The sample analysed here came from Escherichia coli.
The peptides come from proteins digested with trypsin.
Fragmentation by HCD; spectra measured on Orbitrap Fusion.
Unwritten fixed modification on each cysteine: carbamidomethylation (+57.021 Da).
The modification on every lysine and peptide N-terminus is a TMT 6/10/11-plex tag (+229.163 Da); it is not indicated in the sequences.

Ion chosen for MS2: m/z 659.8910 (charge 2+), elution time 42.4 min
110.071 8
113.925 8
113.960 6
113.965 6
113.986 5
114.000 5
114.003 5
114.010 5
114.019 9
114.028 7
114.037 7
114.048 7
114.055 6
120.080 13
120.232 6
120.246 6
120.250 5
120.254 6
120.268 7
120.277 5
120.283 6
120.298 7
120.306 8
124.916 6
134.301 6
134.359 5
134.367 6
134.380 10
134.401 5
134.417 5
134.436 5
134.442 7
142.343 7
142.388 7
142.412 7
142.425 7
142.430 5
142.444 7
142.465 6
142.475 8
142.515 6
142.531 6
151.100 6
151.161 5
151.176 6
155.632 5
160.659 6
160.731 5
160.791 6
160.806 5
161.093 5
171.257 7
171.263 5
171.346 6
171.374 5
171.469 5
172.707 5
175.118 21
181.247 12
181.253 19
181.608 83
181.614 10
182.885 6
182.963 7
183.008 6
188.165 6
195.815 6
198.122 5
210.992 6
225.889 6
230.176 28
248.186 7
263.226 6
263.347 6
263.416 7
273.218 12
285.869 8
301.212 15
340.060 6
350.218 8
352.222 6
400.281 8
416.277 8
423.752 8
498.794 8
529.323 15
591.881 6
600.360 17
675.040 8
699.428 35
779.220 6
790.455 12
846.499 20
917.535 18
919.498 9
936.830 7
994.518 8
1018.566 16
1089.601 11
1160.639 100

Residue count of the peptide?
10 residues in total.

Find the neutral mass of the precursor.
Neutral mass = 2 × (m/z − 1.00728) = 1317.767 Da.

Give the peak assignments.
y1 +R = 175.118, y7 = 790.455, y8 +E = 919.498, y9 +V = 1018.566, b1 +A = 301.212, b2 +V = 400.281, b3 +E = 529.323, b4 +A = 600.360, b5 +V = 699.428, b6 +F = 846.499, b7 +A = 917.535, a1 = 273.218, imm. F = 120.080

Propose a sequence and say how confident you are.
AVEAVFALNR
Match probability: 99%